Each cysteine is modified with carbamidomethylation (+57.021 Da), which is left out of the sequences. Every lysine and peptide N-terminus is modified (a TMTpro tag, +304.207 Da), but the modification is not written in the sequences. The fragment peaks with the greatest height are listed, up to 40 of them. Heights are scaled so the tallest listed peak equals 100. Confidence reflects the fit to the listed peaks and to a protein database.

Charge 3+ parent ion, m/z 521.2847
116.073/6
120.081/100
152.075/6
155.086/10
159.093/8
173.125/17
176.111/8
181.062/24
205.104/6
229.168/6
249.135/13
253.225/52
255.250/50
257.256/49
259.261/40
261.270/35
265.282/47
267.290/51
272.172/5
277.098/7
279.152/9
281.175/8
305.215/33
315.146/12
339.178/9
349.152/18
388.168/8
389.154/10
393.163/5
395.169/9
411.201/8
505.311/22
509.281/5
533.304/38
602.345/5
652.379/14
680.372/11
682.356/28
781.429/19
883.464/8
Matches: {"PMFTVNT[Dehydrated]NVPR": "85%"}
Elemental formula: C64[13C]7H113N17[15N]2O18S | Precursor mass error: -5.4 ppm | Cleavages seen: 5 of 10 | Source protein: Macrophage migration inhibitory factor (Mif, G3HY08) | Species: Cricetulus griseus
Labelled peaks:
120.081 → imm F
272.172 → y2
305.215 → intact tag
505.311 → a2
533.304 → b2
652.379 → a3
680.372 → b3
682.356 → y6
781.429 → b4

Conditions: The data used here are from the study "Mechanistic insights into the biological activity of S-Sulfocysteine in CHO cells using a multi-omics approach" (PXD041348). Species: Cricetulus griseus. The sample: run type: fraction series; strain: CHO-K1 GS; material: cells; extract: tryptic peptides, high pH reversed-phase fraction; fraction: fraction 4. Proteolysis: trypsin. Mass spectrometer used: timsTOF Pro.